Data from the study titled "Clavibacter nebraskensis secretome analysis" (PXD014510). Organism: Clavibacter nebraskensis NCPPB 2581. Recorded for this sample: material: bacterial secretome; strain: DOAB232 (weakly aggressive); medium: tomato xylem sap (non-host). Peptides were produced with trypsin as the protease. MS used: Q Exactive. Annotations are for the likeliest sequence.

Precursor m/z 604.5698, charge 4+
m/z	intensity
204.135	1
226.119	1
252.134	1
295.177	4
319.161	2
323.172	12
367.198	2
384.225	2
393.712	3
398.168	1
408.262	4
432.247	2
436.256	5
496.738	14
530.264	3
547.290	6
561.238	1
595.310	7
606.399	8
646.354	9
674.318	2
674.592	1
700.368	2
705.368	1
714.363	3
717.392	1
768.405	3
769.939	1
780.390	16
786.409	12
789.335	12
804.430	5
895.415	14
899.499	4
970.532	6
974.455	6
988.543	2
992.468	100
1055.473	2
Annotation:
204.135  y2
319.161  y3
432.247  y4
595.310  y5
780.390  y7
895.415  y8
992.468  y9
496.738  y9^2+
714.363  y14^2+
384.225  b4
547.290  b5
646.354  b6
717.392  b7
804.430  b8
988.543  b10
974.455  y9-H2O
295.177  b3-H2O
367.198  b4-NH3
530.264  b5-NH3
700.368  b7-NH3
786.409  b8-H2O
899.499  b9-H2O
970.532  b10-H2O
226.119  internal-APG
252.134  internal-PGP
323.172  internal-APGP
398.168  internal-PDGQ
436.256  internal-PGPAI
674.318  internal-PDGQYL
Peptide: QLAAYVASLAPGPAIPDGQYLDGK
Match probability: 99%
Runners-up: none in contention
Modified residues: none; Monoisotopic mass: 2414.2482 Da; Precursor mass error: +0.8 ppm; Intensity explained: 87%; From protein: Cytochrome bc1 complex cytochrome c subunit (qcrC, A0AAI8ZIN2); Organism: Clavibacter nebraskensis; Neutral mass: 2414.250 Da; Residues whose order the peaks leave open: Q1-A4, L9-A10, P11-I15, G18-Q19, G23-K24